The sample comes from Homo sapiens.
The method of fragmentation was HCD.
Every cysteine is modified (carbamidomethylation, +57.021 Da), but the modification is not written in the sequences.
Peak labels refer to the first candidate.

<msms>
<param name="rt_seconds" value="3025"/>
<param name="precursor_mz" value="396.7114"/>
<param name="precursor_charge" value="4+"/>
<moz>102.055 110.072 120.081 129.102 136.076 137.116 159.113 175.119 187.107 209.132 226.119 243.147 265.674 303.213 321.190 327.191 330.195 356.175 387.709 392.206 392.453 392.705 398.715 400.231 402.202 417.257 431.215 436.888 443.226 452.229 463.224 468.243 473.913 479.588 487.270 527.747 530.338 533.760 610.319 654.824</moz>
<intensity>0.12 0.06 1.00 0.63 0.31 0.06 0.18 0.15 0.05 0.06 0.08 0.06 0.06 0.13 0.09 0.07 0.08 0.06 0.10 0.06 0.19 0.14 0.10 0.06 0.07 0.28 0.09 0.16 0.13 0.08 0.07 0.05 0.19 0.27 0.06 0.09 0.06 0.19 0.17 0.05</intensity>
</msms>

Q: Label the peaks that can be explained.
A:
102.055: immonium E
120.081: immonium F
136.076: immonium Y
175.119: y1
209.132: y3^2
265.674: y4^2
303.213: y2
321.190: y5-18^2
330.195: y5^2
356.175: y8^3
387.709: y6^2
392.206: prec-18^4
392.453: prec-17^4
392.705: prec-17^4 isotope
400.231: y3-17
417.257: y3
436.888: y10^3
443.226: y7-18^2
452.229: y7^2
463.224: b7^2
479.588: y11^3
527.747: b8^2
530.338: y4
533.760: y8^2
654.824: y10^2

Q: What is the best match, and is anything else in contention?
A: FKNKYEDEINKR [confident]

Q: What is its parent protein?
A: Keratin, type II cytoskeletal 5 (KRT5, P13647), residues 254 to 265; number of other genes with the same peptide: 2.

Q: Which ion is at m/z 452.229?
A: Identity of m/z 452.229: y7^2 - the last 7 residues (EDEINKR), charge 2+.

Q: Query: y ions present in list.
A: y1, y2, y3, y4, y5, y6, y7, y8, y10 and y11.